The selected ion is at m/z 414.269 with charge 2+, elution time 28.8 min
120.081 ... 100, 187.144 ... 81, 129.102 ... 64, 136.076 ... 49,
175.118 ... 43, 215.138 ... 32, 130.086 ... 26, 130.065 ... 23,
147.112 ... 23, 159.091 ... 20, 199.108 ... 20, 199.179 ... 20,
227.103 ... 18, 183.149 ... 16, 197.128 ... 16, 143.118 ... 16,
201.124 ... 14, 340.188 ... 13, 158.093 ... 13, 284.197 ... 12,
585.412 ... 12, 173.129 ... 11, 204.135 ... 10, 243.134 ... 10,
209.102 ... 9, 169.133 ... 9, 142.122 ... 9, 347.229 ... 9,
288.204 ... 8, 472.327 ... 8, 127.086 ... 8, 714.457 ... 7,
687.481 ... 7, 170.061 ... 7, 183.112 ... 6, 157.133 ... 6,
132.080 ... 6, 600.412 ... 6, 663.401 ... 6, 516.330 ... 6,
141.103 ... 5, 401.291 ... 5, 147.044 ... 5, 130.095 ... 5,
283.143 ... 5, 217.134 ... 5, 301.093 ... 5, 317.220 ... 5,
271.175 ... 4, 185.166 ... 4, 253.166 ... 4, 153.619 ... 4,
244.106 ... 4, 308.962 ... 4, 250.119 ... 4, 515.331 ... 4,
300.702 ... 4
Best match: IEALLLR 90%
PTMs: none | Molecular formula: C38H70N10O10 | Theoretical neutral mass: 826.5276 Da | Intensity explained: 16% | Bonds covered: 5 of 6 | Order not fixed by the main ion series: A3-L4
Interpreted peaks:
175.118: y_1
215.138: a_2
158.093: y_1-17
585.412: y_5
243.134: b_2
288.204: y_2
714.457: y_6
401.291: y_3
271.175: y_2-17

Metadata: The sample: organism: polyphosphate accumulating organism enrichment (Ca. Accumulibacter, Dechloromonas); material: extracellular polymeric substances of enrichment biomass; treatment: 13C-acetate labelling; medium: mineral medium with acetate and yeast extract; setting: anaerobic-aerobic sequencing batch reactor, end of aerobic phase; extract: alkaline EPS extraction (0.1 M NaOH, 80 °C). The protein sample was treated with trypsin for digestion. Fragmentation: HCD; instrument: Q Exactive.